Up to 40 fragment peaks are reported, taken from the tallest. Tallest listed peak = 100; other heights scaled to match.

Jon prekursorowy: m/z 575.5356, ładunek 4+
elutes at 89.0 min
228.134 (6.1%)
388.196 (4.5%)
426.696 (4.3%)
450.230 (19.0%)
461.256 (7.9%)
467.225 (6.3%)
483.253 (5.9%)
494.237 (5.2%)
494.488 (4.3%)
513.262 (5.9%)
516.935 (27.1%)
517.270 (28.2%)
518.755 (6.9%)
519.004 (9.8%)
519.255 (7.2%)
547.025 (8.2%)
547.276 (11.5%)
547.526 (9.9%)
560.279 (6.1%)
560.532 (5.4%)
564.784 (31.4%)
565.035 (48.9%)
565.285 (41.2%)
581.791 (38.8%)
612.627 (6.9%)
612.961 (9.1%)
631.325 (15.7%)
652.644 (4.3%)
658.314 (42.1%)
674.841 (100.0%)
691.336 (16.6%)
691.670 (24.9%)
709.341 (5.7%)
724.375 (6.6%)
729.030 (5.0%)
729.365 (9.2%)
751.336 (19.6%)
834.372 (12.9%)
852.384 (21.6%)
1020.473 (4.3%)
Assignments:
- y8^2, 513.262
- y9^2, 581.791
- y9^3, 388.196
- y10^2, 631.325
- y11^2, 674.841
- y11^3, 450.230
- y12^2, 724.375
- y12^3, 483.253
- y13^3, 516.935
- y16^3, 612.627
- y17^3, 658.314
- y18^3, 691.336
- y18^4, 518.755
- y19^3, 729.030
- y19^4, 547.025
- b2, 228.134
- b7, 751.336
- b8, 852.384
- b8^2, 426.696
- b8-H2O, 834.372
- b9-H2O^2, 467.225
- b10-H2O, 1020.473
- b11-H2O^2, 560.279
- y13^3 iso1, 517.270
- y18^4 iso1, 519.004
- y18^4 iso2, 519.255
- y19^4 iso1, 547.276
- y19^4 iso2, 547.526
- y16^3 iso1, 612.961
- y18^3 iso1, 691.670
- y19^3 iso1, 729.365
Sequence: (+43.01)-ALVHDGDTVSVHRPSFYAER
Confidence in the match: 0.60
Measured neutral mass: 2298.113 Da

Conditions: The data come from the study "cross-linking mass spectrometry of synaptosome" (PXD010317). The sample was obtained from Mus musculus. Synaptosomes/microsomes isolated by sucrose-gradient centrifugation, cross-linked with 1 mM DSSO, reduced, alkylated, Lys-C/trypsin digested, SCX fractionated; C18 reversed-phase LC on Orbitrap with CID-MS2-MS3-ETD-MS2 acquisition. Experimental condition: run type: fraction series; strain: C57BL/6; material: hippocampus; extract: synaptosome fraction; treatment: DSSO cross-linking; fraction: SCX fraction 19. Protease: trypsin. Which instrument and fragmentation? LTQ Orbitrap Elite and CID.